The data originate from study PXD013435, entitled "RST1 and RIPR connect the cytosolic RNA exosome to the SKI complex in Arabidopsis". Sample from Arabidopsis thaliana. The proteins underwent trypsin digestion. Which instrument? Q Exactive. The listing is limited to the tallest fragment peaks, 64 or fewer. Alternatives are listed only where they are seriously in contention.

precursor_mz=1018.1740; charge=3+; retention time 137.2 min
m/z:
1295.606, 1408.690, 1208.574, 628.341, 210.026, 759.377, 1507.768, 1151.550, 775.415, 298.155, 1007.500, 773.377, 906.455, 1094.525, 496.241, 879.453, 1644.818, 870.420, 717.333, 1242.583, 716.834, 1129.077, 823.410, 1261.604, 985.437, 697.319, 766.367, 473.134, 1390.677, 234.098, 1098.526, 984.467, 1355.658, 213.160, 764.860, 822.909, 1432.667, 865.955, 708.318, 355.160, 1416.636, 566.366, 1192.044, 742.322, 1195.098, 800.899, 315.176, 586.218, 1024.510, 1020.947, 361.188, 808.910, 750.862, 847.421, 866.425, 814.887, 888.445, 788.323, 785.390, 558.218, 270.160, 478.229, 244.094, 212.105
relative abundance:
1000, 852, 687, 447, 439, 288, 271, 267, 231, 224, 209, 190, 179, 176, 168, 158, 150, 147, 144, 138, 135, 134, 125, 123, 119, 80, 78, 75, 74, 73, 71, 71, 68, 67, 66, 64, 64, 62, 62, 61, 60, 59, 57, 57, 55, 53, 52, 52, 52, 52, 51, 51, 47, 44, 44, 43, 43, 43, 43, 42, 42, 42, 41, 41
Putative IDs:
* C[Pyro-carbamidomethyl]DVDIRKDLYGNIVLSGGSTMFPGIADR: 70%
* something else: 30%
Labelled peaks: 1295.61 (y13); 1408.69 (y14); 1208.57 (y12); 628.34 (y6); 1507.77 (y15); 1151.55 (y11); 775.42 (y7); 1007.50 (y9); 773.38 (b13^2+); 906.46 (y8); 1094.53 (y10); 879.45 (b15^2+); 1644.82 (b14); 870.42 (b7); 717.33 (b12^2+ iso1); 716.83 (b12^2+); 823.41 (b14^2+ iso1); 1261.60 (b10); 985.44 (b8); 473.13 (b4); 1390.68 (y14-H2O); 1098.53 (b9); 213.16 (int IV); 764.86 (b13-NH3^2+); 822.91 (b14^2+); 1432.67 (b12); 708.32 (b12-NH3^2+); 742.32 (b6); 586.22 (b5); 361.19 (y3); 888.45 (y8-H2O)